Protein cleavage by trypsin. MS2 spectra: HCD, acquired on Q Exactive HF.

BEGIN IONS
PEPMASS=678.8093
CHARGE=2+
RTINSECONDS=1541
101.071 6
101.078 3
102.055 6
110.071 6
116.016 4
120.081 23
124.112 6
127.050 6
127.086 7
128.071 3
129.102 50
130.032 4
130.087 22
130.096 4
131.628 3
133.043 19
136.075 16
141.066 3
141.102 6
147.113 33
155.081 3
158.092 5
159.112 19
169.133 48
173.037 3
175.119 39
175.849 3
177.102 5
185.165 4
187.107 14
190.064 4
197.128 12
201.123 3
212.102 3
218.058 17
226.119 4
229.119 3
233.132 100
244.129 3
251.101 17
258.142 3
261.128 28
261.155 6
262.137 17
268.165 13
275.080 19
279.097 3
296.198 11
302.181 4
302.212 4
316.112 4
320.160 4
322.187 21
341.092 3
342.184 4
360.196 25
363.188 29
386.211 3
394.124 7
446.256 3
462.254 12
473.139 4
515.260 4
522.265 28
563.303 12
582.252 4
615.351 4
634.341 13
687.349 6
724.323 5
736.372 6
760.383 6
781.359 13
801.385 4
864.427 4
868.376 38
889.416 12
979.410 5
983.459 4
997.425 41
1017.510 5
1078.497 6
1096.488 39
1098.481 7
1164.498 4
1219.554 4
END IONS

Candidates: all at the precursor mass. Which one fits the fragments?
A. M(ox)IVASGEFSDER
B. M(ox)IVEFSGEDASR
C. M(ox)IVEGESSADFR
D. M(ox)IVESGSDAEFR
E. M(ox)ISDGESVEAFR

M(ox)IVESGSDAEFR, choice D. How many b and y ions does each candidate match? 5 for A, 6 for B, 7 for C, 10 for D and 5 for E.

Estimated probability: 99%
Peak annotations: {"imm(E)": 102.055, "imm(F)": 120.081, "y1-NH3": 158.092, "y1": 175.119, "b2-CH4SO": 197.128, "internal VE-CO": 201.123, "internal VE": 229.119, "a2": 233.132, "b2": 261.128, "b3-CH4SO": 296.198, "internal DAE": 316.112, "y2": 322.187, "b3-H2O": 342.184, "b3": 360.196, "y4": 522.265, "y6": 724.323, "y7": 781.359, "y8": 868.376, "y9-H2O": 979.410, "y9": 997.425, "y10-H2O": 1078.497, "y10": 1096.488, "b11-H2O": 1164.498}
Probable second peptide in the scan: C(cam)GGTDSFATVTDK, charge 2, m/z 679.80; its peaks: y1 147.113, b2 218.058, y2 262.137, b3 275.080, y3 363.188, y4 462.254, y5 563.303, y6 634.341